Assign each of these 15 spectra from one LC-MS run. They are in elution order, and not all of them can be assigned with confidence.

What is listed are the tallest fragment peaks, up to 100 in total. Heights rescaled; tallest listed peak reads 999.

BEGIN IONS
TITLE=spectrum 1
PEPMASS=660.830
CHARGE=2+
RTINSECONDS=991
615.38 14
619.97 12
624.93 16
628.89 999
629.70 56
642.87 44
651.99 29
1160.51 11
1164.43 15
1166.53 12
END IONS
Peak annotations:
parent-H2O++	651.99
Proposed peptides: {"(tmtpro)-GM(ox)SSTFSQR": 0.60, "another sequence or form": 0.40}

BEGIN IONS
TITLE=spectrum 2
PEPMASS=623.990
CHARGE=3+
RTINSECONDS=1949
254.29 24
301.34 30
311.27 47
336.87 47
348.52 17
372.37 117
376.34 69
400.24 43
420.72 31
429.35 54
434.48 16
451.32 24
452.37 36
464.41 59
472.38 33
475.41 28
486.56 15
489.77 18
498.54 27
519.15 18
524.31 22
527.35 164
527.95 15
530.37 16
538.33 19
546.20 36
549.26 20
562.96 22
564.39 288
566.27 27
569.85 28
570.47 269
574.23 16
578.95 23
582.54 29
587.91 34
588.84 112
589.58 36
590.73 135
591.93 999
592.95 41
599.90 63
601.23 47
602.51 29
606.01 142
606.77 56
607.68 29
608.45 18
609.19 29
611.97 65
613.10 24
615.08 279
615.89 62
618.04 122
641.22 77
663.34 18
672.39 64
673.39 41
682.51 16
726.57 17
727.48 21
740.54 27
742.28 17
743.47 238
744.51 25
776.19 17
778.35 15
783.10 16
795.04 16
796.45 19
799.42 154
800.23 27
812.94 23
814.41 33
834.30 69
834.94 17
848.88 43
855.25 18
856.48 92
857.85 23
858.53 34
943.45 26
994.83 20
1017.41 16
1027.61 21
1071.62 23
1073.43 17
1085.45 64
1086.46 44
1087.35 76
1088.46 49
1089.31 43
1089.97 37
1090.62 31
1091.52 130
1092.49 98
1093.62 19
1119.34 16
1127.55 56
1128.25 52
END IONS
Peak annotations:
y8	799.42
y9 +G	856.48
y10 +S	943.45
y10++	472.38
y12 +PS	1127.55
y12++	564.39
y13++ +A	599.90
b1 +(tmtpro)-A	376.34
b5	672.39
b6 +A	743.47
b6++	372.37
b10	1071.62
b16++	812.94
y13-H2O++	590.73
b10-H2O++	527.35
parent-H2O+++	618.04
b6 isotope	744.51
y8 isotope	800.23
Proposed peptides: {"(tmtpro)-APGAAAPSSGPGPC(cam)AAAR": 0.90}

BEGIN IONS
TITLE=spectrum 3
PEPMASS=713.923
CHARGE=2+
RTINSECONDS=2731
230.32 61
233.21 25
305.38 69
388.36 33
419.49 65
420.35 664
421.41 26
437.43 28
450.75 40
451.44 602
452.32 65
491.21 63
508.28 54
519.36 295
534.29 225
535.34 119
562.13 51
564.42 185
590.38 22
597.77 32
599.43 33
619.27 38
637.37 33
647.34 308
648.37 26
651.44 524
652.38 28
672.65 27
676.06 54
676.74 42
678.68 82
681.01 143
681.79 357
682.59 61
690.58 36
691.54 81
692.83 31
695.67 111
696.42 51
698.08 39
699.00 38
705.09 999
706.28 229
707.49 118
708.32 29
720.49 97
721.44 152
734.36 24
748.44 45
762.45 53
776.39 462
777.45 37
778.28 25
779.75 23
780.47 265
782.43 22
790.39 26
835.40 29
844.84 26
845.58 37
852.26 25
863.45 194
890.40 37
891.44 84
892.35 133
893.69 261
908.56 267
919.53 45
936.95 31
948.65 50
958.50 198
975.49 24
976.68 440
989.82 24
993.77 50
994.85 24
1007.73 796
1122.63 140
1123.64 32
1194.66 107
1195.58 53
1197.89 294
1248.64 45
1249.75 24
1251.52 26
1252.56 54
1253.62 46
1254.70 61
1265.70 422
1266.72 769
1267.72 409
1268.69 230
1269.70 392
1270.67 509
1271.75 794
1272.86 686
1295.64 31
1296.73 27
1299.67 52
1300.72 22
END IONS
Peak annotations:
y1 +K(tmtpro)	451.44
y2 +L	564.42
y3 +S	651.44
y4 +E	780.47
y5 +Q	908.56
y6 +V	1007.73
b1 +(tmtpro)-D	420.35
b2 +V	519.36
b3 +Q	647.34
b4 +E	776.39
b5 +S	863.45
b6 +L	976.68
y4-H2O	762.45
y5-NH3	891.44
b5-H2O	845.58
b6-H2O	958.50
a2	491.21
a3	619.27
parent-H2O++	705.09
b1 isotope	421.41
y1 isotope	452.32
b3 isotope	648.37
y3 isotope	652.38
b4 isotope	777.45
Proposed peptides: {"(tmtpro)-DVQESLK(tmtpro)": 0.98}

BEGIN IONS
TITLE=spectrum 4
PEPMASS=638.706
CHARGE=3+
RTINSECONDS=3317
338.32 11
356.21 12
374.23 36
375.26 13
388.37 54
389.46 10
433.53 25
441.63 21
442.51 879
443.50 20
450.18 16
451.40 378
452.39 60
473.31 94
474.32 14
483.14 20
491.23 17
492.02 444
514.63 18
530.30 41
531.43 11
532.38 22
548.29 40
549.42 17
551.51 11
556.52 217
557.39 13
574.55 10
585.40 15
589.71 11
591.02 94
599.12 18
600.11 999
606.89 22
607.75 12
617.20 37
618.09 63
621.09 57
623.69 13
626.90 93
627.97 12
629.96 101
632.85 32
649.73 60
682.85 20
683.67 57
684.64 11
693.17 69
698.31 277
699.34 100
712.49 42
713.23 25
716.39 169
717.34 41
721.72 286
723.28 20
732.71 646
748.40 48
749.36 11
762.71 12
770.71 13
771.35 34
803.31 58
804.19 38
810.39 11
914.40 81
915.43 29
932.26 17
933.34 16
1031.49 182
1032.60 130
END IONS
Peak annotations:
y1 +K(tmtpro)	451.40
y2++ +K(tmtpro)	442.51
y3++ +V	492.02
y4++ +E	556.52
y5++ +S	600.11
y7++ +SV	693.17
y8++ +G	721.72
b3 +(ac)-TTE	374.23
b4 +V	473.31
b5 +G	530.30
b6 +S	617.20
b7 +V	716.39
b8 +S	803.31
b10 +EV	1031.49
b11++ +K(tmtpro)	732.71
y8-H2O++	712.49
b7-H2O	698.31
b9-H2O	914.40
y11+++ or y5-H2O++	591.02
b3 isotope	375.26
y1 isotope	452.39
b4 isotope	474.32
b5 isotope	531.43
b7-H2O isotope	699.34
b7 isotope	717.34
b8 isotope	804.19
b9-H2O isotope	915.43
b10 isotope	1032.60
Proposed peptides: {"(ac)-TTEVGSVSEVK(tmtpro)K(tmtpro)": 0.99}

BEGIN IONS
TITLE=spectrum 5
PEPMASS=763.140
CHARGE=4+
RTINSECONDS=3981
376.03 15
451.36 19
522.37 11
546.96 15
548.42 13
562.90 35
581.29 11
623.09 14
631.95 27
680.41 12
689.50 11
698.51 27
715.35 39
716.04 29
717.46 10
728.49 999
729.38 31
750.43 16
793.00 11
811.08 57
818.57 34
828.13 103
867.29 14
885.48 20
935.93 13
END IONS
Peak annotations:
y13++	715.35
y16++ +PGA	828.13
y17++ +D	885.48
b12++	698.51
b15++ +PGA	811.08
Proposed peptides: {"(tmtpro)-ALASGTEASSTDPGAPGGPGGAEGPMAK(tmtpro)": 0.90}

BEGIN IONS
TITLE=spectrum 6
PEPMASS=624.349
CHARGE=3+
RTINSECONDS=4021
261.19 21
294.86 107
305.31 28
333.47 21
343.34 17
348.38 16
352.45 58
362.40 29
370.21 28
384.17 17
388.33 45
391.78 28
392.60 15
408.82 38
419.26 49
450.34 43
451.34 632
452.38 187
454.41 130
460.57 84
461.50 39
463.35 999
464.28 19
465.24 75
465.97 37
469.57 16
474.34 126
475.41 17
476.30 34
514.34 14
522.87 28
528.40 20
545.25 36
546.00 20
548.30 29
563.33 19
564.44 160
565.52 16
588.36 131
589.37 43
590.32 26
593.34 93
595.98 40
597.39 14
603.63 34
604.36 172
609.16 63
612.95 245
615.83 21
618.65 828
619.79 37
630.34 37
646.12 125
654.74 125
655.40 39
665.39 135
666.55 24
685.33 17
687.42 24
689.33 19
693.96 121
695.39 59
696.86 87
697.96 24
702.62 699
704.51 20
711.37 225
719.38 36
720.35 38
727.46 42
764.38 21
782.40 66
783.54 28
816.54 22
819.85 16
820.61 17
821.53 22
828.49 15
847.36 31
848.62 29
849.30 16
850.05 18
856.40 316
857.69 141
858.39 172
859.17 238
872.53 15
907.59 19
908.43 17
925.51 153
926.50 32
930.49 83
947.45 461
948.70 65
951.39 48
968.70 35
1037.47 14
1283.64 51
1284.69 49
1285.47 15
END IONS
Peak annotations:
y1 +K(tmtpro)	451.34
y2 +H	588.36
y2++	294.86
y4 +LD	816.54
y6++ +WS	545.25
y9++ +QVS	702.62
b3 +(tmtpro)-YQV	695.39
b4 +S	782.40
b5 +W	968.70
b8 +SLD	1283.64
parent-H2O+++	618.65
y2 isotope	589.37
b4 isotope	783.54
b8 isotope	1284.69
Proposed peptides: {"(tmtpro)-YQVSWSLDHK(tmtpro)": 0.99}

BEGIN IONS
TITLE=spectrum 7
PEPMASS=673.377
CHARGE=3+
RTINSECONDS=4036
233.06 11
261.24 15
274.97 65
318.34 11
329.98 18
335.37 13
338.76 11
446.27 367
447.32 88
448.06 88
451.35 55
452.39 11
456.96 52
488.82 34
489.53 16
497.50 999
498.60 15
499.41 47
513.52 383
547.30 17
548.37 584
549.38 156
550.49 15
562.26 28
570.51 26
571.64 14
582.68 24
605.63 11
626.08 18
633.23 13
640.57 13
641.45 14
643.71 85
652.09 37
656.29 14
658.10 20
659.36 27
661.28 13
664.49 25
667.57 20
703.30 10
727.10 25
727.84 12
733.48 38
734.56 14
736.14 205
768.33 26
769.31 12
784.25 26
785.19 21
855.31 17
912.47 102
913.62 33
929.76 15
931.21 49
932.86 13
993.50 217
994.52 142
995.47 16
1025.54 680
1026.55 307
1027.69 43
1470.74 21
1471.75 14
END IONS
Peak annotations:
y1 +K(tmtpro)	451.35
y2 +P	548.37
y2++	274.97
y4 +GQ	733.48
y6 +PY	993.50
y6++	497.50
y8++ +GI	582.68
b5	768.33
b7 +SG	912.47
b7++	456.96
b8 +I	1025.54
b8++	513.52
b9++ +P	562.26
b10++ +Y	643.71
b12 +GQ	1470.74
b12++	736.14
y3-NH3	659.36
b12-H2O++	727.10
parent-H2O+++	667.57
y1 isotope	452.39
y2 isotope	549.38
y4 isotope	734.56
b5 isotope	769.31
b7 isotope	913.62
y6 isotope	994.52
b8 isotope	1026.55
b12 isotope	1471.75
Proposed peptides: {"(tmtpro)-YGSGVSGIPYGQPK(tmtpro)": 0.99}

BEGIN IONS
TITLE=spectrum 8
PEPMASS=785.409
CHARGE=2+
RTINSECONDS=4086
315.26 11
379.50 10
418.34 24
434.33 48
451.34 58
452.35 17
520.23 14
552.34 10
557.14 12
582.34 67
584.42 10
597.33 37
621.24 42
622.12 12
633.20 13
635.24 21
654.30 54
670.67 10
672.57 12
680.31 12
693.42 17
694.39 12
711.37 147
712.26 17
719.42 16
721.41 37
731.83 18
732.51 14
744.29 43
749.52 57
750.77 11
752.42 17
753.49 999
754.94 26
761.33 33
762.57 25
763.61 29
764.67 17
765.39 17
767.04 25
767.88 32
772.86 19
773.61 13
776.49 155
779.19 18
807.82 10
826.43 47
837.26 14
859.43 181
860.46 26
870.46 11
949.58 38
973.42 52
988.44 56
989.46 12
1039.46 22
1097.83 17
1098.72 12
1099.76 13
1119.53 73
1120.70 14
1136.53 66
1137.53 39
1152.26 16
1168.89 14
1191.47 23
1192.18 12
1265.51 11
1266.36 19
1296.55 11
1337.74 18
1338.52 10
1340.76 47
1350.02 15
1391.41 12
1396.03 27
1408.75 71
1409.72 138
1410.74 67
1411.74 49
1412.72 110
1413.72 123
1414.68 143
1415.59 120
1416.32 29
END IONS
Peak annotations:
y1 +K(tmtpro)	451.34
y2 +M	582.34
y3 +E	711.37
y4 +D	826.43
y5 +F	973.42
y6 +Y	1136.53
b2 +(tmtpro)-EY	597.33
b3 +F	744.29
b4 +D	859.43
b5 +E	988.44
parent-H2O++	776.49
y1 isotope	452.35
y3 isotope	712.26
b4 isotope	860.46
b5 isotope	989.46
y6 isotope	1137.53
Proposed peptides: {"(tmtpro)-EYFDEMK(tmtpro)": 0.99}

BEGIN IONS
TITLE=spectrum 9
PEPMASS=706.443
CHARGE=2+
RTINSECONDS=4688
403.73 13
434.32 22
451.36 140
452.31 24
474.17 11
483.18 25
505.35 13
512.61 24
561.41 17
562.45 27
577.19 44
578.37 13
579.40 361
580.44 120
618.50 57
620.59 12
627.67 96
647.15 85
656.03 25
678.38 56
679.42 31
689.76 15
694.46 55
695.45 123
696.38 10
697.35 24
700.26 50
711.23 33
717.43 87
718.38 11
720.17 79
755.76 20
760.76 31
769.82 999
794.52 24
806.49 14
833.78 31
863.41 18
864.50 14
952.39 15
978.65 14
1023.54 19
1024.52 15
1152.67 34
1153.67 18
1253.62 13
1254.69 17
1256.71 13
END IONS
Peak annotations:
y1 +K(tmtpro)	451.36
y3 +PF	695.45
y4 +V	794.52
b3 +(tmtpro)-EAL	618.50
b4 +V	717.43
y3-NH3	678.38
y1 isotope	452.31
y3-NH3 isotope	679.42
y3 isotope	696.38
b4 isotope	718.38
Proposed peptides: {"(tmtpro)-EALVPFK(tmtpro)": 0.90}

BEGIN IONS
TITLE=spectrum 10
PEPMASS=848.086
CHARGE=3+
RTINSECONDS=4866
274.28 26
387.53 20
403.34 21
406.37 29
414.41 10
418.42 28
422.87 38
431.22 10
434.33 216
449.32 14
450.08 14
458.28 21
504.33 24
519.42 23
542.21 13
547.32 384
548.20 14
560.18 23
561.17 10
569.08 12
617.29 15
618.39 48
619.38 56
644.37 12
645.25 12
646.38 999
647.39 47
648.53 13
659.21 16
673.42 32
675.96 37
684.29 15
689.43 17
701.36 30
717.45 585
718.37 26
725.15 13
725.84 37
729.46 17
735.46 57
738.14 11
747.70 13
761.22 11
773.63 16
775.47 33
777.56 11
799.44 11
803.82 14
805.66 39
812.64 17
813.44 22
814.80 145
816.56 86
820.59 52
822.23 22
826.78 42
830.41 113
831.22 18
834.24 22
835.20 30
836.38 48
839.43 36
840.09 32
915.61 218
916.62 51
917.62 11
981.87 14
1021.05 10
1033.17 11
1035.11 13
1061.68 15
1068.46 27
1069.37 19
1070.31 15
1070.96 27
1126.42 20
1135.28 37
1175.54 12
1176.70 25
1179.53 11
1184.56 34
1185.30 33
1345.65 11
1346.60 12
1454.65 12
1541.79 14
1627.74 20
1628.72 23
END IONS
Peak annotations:
y2 +VR	274.28
y3 +E	403.34
y4 +T	504.33
y5 +D	619.38
y7 +SQ	834.24
y9 +SM(ox)	1068.46
y14++	814.80
b7	915.61
b11++	673.42
b19++	1135.28
b20++ +V	1184.56
a6 or y7-H2O	816.56
b7 isotope	916.62
y9 isotope	1069.37
Proposed peptides: {"(tmtpro)-GSPLNAAPYGIESM(ox)SQDTEVR": 0.99}

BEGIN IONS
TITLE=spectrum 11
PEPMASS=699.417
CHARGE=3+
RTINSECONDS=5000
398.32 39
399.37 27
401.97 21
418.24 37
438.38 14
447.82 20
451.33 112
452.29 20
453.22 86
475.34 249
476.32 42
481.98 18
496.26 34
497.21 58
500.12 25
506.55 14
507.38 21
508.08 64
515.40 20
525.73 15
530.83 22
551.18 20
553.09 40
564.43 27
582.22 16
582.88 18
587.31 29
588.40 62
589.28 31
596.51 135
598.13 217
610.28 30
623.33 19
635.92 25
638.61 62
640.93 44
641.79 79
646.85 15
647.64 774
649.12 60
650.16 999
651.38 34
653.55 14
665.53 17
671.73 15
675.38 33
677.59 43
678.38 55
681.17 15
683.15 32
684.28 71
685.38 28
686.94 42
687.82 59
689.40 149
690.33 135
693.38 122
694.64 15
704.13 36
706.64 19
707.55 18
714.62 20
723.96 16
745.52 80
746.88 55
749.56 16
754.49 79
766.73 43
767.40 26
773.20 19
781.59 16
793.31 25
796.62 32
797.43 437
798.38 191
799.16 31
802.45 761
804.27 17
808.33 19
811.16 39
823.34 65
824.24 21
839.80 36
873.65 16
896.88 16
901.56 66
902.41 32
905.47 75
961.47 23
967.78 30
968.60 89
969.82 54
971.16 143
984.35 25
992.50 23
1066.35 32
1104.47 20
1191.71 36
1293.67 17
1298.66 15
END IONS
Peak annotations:
y1 +K(tmtpro)	451.33
y2 +L	564.43
y3 +E	693.38
y5 +PD	905.47
y5++	453.22
y6 +S	992.50
b8	1191.71
b8++	596.51
y3-H2O	675.38
y1 isotope	452.29
Proposed peptides: {"(tmtpro)-RVQFGVLSPDELK(tmtpro)": 0.90}

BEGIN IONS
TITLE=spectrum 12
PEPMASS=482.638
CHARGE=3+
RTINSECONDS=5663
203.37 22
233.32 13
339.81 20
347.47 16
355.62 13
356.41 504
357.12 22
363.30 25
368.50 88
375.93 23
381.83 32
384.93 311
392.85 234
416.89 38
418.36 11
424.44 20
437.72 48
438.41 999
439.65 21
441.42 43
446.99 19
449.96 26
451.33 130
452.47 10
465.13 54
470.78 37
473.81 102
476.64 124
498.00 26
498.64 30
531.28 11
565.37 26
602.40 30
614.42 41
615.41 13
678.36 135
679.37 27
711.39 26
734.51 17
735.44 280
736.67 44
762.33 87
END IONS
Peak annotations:
y1 +K(tmtpro)	451.33
y2 +Y	614.42
y3 +P	711.39
y3++	356.41
y4++ +G	384.93
y5++ +L	441.42
b2 +(tmtpro)-LF	565.37
b3 +L	678.36
b4 +G	735.44
b4++	368.50
b5++ +P	416.89
parent-H2O+++	476.64
y1 isotope	452.47
y2 isotope	615.41
b3 isotope	679.37
Proposed peptides: {"(tmtpro)-LFLGPYK(tmtpro)": 0.99}

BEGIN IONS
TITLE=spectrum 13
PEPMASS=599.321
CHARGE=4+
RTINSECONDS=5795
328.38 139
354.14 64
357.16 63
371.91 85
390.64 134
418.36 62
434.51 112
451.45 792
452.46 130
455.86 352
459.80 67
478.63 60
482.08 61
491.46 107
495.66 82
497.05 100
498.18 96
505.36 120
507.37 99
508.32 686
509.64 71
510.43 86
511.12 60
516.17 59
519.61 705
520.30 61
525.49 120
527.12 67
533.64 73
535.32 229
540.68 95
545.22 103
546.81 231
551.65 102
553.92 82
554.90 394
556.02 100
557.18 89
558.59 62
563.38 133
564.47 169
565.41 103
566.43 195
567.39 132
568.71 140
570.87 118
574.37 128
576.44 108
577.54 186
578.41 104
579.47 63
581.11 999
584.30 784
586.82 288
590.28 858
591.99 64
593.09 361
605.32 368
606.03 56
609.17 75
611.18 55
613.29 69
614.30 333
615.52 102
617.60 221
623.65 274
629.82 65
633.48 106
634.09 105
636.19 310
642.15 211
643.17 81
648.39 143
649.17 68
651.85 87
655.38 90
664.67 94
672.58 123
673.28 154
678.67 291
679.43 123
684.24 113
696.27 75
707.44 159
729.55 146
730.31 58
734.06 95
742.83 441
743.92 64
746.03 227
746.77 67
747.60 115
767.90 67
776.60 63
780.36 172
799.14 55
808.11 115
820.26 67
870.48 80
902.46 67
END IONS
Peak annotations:
y1 +K(tmtpro)	451.45
y2 +G	508.32
y3 +F	655.38
y6++ +PAS	455.86
y9++ +EGA	584.30
y10++ +V	634.09
y13++ +SC(cam)T	808.11
b5	780.36
b9++	614.30
b11++ +EG	707.44
b12++ +A	742.83
b15++ +PAS	870.48
b9-H2O++	605.32
y1 isotope	452.46
Proposed peptides: {"(tmtpro)-GFSAISC(cam)TVEGAPASFGK(tmtpro)": 0.99}

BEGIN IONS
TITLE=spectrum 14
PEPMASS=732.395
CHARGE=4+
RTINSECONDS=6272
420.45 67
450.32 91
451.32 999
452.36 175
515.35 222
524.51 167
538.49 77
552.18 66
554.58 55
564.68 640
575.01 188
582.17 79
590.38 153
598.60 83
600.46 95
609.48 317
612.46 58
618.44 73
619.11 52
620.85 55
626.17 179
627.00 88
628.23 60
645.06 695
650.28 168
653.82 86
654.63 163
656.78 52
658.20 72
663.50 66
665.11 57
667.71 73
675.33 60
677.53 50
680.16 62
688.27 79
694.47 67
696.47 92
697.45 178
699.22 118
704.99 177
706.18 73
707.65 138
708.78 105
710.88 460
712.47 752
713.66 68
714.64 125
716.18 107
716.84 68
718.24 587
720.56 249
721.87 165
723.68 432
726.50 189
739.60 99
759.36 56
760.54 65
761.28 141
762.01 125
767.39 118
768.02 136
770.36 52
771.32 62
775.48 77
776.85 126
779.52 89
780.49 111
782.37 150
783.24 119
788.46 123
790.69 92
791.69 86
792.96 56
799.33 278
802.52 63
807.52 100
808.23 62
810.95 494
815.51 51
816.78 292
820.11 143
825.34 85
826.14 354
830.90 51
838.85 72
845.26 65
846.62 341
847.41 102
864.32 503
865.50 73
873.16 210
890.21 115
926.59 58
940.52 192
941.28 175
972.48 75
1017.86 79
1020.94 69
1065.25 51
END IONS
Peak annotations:
y1 +K(tmtpro)	451.32
y2 +L	564.68
y4 +SE	780.49
y11++	767.39
y12++ +S	810.95
y13++ +A	846.62
y14++ +S	890.21
y15++ +T	940.52
b3 +(tmtpro)-GEV	590.38
b11++	697.45
y1 isotope	452.36
Proposed peptides: {"(tmtpro)-GEVPC(cam)TVTSASPLEEATLSELK(tmtpro)": 0.99}

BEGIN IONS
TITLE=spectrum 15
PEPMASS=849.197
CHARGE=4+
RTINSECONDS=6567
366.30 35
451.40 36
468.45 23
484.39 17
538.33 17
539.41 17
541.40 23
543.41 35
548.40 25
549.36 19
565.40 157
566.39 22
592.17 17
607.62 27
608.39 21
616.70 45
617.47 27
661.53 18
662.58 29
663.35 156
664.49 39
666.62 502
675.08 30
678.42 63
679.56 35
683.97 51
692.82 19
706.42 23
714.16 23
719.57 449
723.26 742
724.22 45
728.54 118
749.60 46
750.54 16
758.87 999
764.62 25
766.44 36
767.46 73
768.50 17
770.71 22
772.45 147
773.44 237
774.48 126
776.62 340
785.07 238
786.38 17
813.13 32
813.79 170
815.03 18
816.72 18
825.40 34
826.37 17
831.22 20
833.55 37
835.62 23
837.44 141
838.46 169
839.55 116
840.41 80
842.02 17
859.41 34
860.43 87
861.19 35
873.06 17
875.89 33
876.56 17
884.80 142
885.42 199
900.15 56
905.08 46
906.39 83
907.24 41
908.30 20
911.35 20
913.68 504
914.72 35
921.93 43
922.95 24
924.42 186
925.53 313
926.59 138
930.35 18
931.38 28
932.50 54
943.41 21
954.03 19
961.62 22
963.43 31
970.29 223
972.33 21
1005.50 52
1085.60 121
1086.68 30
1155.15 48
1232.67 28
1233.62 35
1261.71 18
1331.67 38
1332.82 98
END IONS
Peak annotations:
y1 +K(tmtpro)	451.40
y2 +N	565.40
y3 +L	678.42
y4 +F	825.40
y12++	885.42
y13++ +G	913.68
y14++ +L	970.29
y18++	1155.15
b3 +(tmtpro)-ETQ	663.35
b7	1085.60
b12++	785.07
b13++ +G	813.79
y2 isotope	566.39
b3 isotope	664.49
y3 isotope	679.56
y4 isotope	826.37
b7 isotope	1086.68
Proposed peptides: {"(tmtpro)-ETQPPDLPTTALGGC(cam)PSDWIQFLNK(tmtpro)": 0.99}

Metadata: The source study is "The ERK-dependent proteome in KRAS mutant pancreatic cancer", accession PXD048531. The analysed material came from Homo sapiens. The study maps ERK-dependent protein and phosphosite changes in KRAS mutant pancreatic cancer cell lines treated with the selective ERK1/2 inhibitor SCH772984 or DMSO for 1 and 24 h. Each cell line forms one TMTpro 16-plex set (quadruplicates per condition and time), fractionated by high-pH reversed phase and analysed for global proteome and Fe-NTA/TiO2-enriched phosphoproteome. The sample was digested using trypsin. Run on Orbitrap Fusion Lumos, fragmented with CID. Fragment m/z values are accurate only to about 0.5.